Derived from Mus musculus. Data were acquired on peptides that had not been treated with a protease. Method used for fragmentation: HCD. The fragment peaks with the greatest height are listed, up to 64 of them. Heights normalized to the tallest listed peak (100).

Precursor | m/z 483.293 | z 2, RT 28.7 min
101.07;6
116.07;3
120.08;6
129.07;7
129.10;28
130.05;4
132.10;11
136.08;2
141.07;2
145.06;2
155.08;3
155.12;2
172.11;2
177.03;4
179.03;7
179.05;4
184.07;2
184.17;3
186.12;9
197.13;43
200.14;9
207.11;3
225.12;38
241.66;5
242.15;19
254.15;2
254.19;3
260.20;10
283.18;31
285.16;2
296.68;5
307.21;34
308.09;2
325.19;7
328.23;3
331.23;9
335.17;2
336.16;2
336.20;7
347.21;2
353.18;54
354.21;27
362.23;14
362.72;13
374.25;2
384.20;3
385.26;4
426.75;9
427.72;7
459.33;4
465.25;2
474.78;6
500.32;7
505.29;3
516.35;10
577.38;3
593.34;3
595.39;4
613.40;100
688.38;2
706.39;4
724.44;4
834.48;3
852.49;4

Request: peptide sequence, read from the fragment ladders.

Neutral mass 964.571 Da (precursor m/z 483.293, 2+).

Here is the y series, read from the C-terminus and starting from water plus a proton (19.018):
y1 132.10: +113.08 = L/I
y2 260.20: +128.10 = K
y3 331.23: +71.03 = A
y4 459.33: +128.10 = K
y5 516.35: +57.02 = G
y6 613.40: +97.05 = P
The gap from the last y ion to the whole peptide (MH+) is 352.18, which corresponds to unidentified residues

b series, read from the N-terminus, beginning at a proton (1.007):
b ion 225.12: +224.11 = unidentified residues
b ion 353.18: +128.06 = Q
b ion 706.39: +353.21 = unidentified residues
b ion 834.48: +128.09 = K
Step from the final b ion to the whole peptide (MH+ - H2O): 113.09 = L/I

These singly charged ions give only part of the sequence: [gap 224.11]QPGKAKL. Mass does not tell L from I, so L stands for either.

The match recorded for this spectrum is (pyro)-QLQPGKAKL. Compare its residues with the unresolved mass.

(pyro)-QL weighs 224.116, for the gap of 224.11.
The peptide's calculated mass is 964.571 Da.

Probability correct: 0.99
Interpreted peaks: 101.07 (imm(Q)), 132.10 (y1), 155.08 (int(PG)), 186.12 (int(GK)), 197.13 (a2), 200.14 (int(KA)), 207.11 (b2-H2O), 225.12 (b2), 242.15 (int(LQ)), 260.20 (y2), 283.18 (int(PGK)), 307.21 (y6^2+), 325.19 (a3), 328.23 (int(KAK)), 331.23 (y3), 335.17 (b3-H2O), 336.16 (b3-NH3), 353.18 (b3), 354.21 (int(PGKA)), 362.72 (y7-NH3^2+), 385.26 (int(GKAK)), 459.33 (y4), 474.78 (p-NH3^2+), 516.35 (y5), 613.40 (y6), 688.38 (b7-H2O), 706.39 (b7), 724.44 (y7-NH3), 834.48 (b8)